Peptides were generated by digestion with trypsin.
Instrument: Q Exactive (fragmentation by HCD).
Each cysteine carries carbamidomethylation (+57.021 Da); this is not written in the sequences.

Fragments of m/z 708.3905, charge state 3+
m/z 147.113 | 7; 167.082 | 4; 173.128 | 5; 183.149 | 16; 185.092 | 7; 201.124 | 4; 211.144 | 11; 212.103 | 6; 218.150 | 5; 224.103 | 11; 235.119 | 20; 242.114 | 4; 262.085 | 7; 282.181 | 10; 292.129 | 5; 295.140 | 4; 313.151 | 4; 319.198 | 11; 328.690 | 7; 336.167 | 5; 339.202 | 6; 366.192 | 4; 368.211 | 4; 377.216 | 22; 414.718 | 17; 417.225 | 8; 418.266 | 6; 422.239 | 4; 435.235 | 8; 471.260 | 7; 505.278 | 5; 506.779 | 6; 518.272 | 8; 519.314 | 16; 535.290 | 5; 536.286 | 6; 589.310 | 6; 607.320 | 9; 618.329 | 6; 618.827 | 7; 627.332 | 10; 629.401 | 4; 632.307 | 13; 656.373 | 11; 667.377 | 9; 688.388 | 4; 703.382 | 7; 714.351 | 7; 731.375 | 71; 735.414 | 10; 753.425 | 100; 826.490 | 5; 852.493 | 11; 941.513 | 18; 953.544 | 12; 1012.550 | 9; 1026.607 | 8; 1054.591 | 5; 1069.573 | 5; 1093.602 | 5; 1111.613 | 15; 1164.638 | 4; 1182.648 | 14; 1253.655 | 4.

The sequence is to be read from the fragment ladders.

Since the precursor at m/z 708.3905 has charge 3+, its neutral mass is 2122.150 Da.

y ladder, read from the C-terminal end, beginning with water plus a proton (19.018):
y1 147.113: +128.095 = K
y2 218.150: +71.037 = A
y3 319.198: +101.048 = T
y4 418.266: +99.068 = V
y5 519.314: +101.048 = T
y6 656.373: +137.059 = H
y7 753.425: +97.052 = P
y8 852.493: +99.068 = V
y9 953.544: +101.051 = T
y10 1054.591: +101.047 = T
y11 1111.613: +57.022 = G
y12 1182.648: +71.035 = A
Spacing between the final y ion and MH+: 940.51 = an unread stretch

Take a proton (1.007) as the start and read the b series from the N-terminus:
b 632.307: +631.300 = an unread stretch
b 731.375: +99.068 = V
b 941.513: +210.138 = possibly L/I + P
b 1012.550: +71.037 = A
b 1069.573: +57.023 = G

Putting the steps together: <631.300>V<210.138>AGTTVPHTVTAK. This is not a full sequence.

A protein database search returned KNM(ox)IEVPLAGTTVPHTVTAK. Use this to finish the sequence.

631.300 = KNM(ox)IE (calculated 631.300)
210.138 = PL (calculated 210.137)
Peptide mass: 2122.146 Da (calculated).

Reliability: 0.99
Annotated peaks: y1 at 147.113; PL-CO internal at 183.149; y2-NH3 at 201.124; PL internal at 211.144; y2 at 218.150; PH internal at 235.119; NM(ox) internal at 262.085; PLA internal at 282.181; y3 at 319.198; y6²⁺ at 328.690; PHT internal at 336.167; PLAG internal at 339.202; b6²⁺ at 366.192; y7-H2O²⁺ at 368.211; y7²⁺ at 377.216; b7²⁺ at 414.718; y4 at 418.266; TVPH internal at 435.235; b8²⁺ at 471.260; b9²⁺ at 506.779; y5 at 519.314; b10²⁺ at 535.290; PHTVT internal at 536.286; PHTVTA internal at 607.320; b12-H2O²⁺ at 627.332; b5 at 632.307; y6 at 656.373; b6-CH4SO at 667.377; y14-NH3²⁺ at 688.388; a6 at 703.382; b6-NH3 at 714.351; b6 at 731.375; y7-H2O at 735.414; y7 at 753.425; y8 at 852.493; b8 at 941.513; y9 at 953.544; b9 at 1012.550; y10 at 1054.591; b10 at 1069.573; y11-H2O at 1093.602; y11 at 1111.613; y12-H2O at 1164.638; y12 at 1182.648; b12-H2O at 1253.655